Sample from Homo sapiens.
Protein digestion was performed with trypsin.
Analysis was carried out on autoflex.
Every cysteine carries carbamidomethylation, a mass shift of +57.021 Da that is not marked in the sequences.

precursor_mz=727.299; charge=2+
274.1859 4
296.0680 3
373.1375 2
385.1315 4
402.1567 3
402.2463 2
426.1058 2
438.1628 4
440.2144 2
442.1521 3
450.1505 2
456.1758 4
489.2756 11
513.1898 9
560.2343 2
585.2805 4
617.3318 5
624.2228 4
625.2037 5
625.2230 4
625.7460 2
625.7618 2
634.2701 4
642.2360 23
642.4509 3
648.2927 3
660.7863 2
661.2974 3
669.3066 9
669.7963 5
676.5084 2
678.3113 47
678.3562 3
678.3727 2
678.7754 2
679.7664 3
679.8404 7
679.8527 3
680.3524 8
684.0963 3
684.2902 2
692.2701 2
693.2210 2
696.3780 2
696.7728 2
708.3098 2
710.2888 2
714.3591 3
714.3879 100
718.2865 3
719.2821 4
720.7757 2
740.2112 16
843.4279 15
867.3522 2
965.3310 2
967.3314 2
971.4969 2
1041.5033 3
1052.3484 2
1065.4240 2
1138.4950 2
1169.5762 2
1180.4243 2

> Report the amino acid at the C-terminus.
Residue: arginine (R).

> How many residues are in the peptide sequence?
The peptide is 12 residues long.

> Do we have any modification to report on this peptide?
Yes, as follows: phosphorylation on S4.

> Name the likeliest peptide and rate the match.
ADES[Phospho]QEPQSQVR
Match confidence: high, 99%

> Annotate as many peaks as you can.
  274.1859 y2
  402.2463 y3
  489.2756 y4
  617.3318 y5
  714.3879 y6
  843.4279 y7
  971.4969 y8
  1138.4950 y9
  634.2701 y10++
  740.2112 b6
  965.3310 b8
  1052.3484 b9
  1180.4243 b10
  696.3780 y6-H2O
  1169.5762 y10-H3PO4
  585.2805 y10-H3PO4++
  625.7618 y10-NH3++
  385.1315 b4-H3PO4
  513.1898 b5-H3PO4
  642.2360 b6-H3PO4
  867.3522 b8-H3PO4
  678.3113 prec-H3PO4++
  718.2865 prec-H2O++

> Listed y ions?
y2, y3, y4, y5, y6, y7, y8, y9 and y10.

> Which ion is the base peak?
The peak at m/z 714.3879 is assigned to y6, which represents the last 6 residues (PQSQVR), charge 1+.

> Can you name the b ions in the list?
b6, b8, b9 and b10.